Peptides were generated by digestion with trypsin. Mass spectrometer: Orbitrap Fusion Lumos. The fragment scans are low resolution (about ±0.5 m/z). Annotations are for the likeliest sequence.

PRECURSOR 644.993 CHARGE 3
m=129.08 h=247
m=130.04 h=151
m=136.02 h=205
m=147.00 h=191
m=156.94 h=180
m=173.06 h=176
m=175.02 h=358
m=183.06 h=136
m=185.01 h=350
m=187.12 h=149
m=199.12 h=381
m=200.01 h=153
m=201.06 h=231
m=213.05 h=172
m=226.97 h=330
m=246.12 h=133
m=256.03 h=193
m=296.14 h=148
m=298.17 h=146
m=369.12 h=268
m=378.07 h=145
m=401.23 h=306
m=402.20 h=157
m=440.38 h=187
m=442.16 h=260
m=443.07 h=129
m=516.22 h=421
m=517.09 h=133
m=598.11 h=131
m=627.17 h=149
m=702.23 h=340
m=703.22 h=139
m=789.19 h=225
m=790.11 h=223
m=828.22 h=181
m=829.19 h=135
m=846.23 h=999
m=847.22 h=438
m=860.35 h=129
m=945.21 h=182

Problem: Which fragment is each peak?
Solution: 175.02 = y1, 401.23 = y3, 201.06 = y3++, 516.22 = y4, 702.23 = y6, 789.19 = y7, 846.23 = y8, 945.21 = y9, 226.97 = b2, 298.17 = b3, 369.12 = b4, 185.01 = b4++, 156.94 = y1-H2O, 627.17 = y5-H2O, 828.22 = y8-H2O, 199.12 = a2, 517.09 = y4 13C, 703.22 = y6 13C, 847.22 = y8 13C

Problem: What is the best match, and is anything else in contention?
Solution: LLAALM(ox)DDEVGSGEDLLR, 0.99

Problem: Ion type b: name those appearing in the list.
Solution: b2, b3 and b4.